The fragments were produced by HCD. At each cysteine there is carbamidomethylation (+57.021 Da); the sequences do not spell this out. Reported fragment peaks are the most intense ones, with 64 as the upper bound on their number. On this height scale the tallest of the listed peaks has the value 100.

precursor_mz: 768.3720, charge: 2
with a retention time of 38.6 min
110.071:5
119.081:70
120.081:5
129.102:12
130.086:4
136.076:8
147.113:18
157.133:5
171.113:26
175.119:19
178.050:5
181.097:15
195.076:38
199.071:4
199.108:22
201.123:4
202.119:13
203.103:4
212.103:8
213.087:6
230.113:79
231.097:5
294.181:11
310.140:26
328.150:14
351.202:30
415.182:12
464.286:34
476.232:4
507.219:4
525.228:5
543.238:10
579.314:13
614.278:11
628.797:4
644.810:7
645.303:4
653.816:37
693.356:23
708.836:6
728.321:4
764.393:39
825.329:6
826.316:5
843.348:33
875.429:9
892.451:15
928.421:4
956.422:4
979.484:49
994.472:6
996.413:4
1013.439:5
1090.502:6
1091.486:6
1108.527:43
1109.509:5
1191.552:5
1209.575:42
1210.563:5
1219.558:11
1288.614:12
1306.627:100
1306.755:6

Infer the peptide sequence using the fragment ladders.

Neutral mass 1534.729 Da (precursor m/z 768.3720, 2+).

The y-ion series, read from the C-terminus, with a start of 19.018 (water plus a proton):
y1 147.113: +128.095 = K
y2 294.181: +147.068 = F
y3 351.202: +57.021 = G
y4 464.286: +113.084 = L/I
y5 579.314: +115.028 = D
y6 693.356: +114.042 = N
y7 764.393: +71.037 = A
y8 892.451: +128.058 = Q
y9 979.484: +87.033 = S
y10 1108.527: +129.043 = E
y11 1209.575: +101.048 = T
y12 1306.627: +97.052 = P
How far from the last y ion to MH+? 229.11 = perhaps Q + T (order unknown)

From these steps alone: [229.11]PTESQANDLGFK. Mass does not tell L from I, so L stands for either.

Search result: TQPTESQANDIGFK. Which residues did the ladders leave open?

The gap of 229.11 is TQ, calculated 229.106.
The peptide's calculated mass is 1534.726 Da.

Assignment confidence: secure
Fragment assignments: 120.081 immonium F | 129.102 y1-H2O+ | 130.086 y1-NH3+ | 147.113 y1+ | 171.113 IG internal | 181.097 PT-H2O internal | 199.108 PT internal | 202.119 a2+ | 203.103 TE-CO internal | 212.103 b2-H2O+ | 213.087 b2-NH3+ | 230.113 b2+ | 231.097 TE internal | 294.181 y2+ | 310.140 b3-NH3+ | 328.150 PTE internal | 351.202 y3+ | 415.182 PTES internal | 464.286 y4+ | 543.238 PTESQ internal | 579.314 y5+ | 614.278 PTESQA internal | 644.810 y12-H2O++ | 645.303 y12-NH3++ | 653.816 y12++ | 693.356 y6+ | 708.836 y13-H2O++ | 764.393 y7+ | 875.429 y8-NH3+ | 892.451 y8+ | 979.484 y9+ | 1108.527 y10+ | 1209.575 y11+ | 1288.614 y12-H2O+ | 1306.627 y12+